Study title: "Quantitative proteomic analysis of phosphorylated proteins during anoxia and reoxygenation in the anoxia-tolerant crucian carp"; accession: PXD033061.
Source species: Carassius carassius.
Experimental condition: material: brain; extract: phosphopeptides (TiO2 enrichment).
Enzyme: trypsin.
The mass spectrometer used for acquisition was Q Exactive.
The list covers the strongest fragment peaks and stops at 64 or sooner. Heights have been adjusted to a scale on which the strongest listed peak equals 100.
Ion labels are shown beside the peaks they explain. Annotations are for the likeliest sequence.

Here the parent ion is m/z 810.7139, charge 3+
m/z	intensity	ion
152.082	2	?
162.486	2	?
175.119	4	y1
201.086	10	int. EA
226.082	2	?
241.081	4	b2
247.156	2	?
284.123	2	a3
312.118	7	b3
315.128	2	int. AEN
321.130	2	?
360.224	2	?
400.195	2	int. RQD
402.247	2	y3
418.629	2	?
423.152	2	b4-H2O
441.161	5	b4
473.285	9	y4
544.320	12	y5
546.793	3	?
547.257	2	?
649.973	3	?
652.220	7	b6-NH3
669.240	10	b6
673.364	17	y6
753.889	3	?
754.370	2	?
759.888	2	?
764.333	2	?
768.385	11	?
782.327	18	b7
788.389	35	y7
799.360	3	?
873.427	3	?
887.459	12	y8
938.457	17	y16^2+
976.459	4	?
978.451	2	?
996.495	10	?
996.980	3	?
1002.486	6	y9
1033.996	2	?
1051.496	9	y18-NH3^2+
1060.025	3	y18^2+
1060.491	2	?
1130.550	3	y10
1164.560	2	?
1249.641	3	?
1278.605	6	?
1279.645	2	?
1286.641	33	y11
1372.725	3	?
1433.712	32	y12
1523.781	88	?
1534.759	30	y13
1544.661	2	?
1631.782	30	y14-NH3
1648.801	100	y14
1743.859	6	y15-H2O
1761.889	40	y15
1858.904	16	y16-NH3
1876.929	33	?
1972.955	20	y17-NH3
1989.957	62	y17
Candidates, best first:
  (-17.03)-QEAENNLNTFRQDVDEAALNR (confident, 99%)
Chemical formula: C100H156N32O39; Calculated mass: 2429.1207 Da; Intensity explained: 73%; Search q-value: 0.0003; Precursor neutral mass: 2429.120 Da; Order not shown by the fragments: Q1-E2, L19-N20